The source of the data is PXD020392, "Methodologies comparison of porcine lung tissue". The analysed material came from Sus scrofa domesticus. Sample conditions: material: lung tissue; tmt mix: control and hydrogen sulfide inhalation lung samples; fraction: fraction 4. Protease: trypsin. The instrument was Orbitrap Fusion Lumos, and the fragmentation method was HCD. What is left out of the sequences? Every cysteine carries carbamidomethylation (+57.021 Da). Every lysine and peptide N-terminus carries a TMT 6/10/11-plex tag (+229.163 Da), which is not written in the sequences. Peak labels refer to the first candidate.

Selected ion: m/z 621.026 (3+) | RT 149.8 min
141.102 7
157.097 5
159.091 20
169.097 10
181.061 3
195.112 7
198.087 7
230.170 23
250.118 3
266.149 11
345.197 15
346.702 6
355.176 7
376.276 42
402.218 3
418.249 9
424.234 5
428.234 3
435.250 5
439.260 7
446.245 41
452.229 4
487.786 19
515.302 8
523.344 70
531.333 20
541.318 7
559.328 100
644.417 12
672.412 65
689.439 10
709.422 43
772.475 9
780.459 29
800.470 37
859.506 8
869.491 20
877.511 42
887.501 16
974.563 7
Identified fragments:
y1: 376.276
y2: 523.344
y3: 709.422
y4: 780.459
y5: 877.511
y5++: 439.260
y6: 974.563
y6++: 487.786
b1: 345.197
b2: 446.245
b3: 559.328
b4: 672.412
b5: 800.470
b6: 887.501
y3-NH3++: 346.702
b2-H2O: 428.234
b3-H2O: 541.318
b6-H2O: 869.491
a2: 418.249
a3: 531.333
a4: 644.417
a5: 772.475
a6: 859.506
internal PA-CO: 141.102
internal PA: 169.097
internal PP: 195.112
internal PPA: 266.149
internal PAW: 355.176
internal PPAW: 452.229
imm(W): 159.091
tag ion: 230.170
Matches: {"DTLLQSPPAWFK": "99%"}
Mods: only the fixed ones
Formula: C83[13C]8H139N17[15N]2O22
Calculated monoisotopic mass: 1860.0551 Da
Matched intensity: 94%
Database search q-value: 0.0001
Order not fixed by the main ion series: none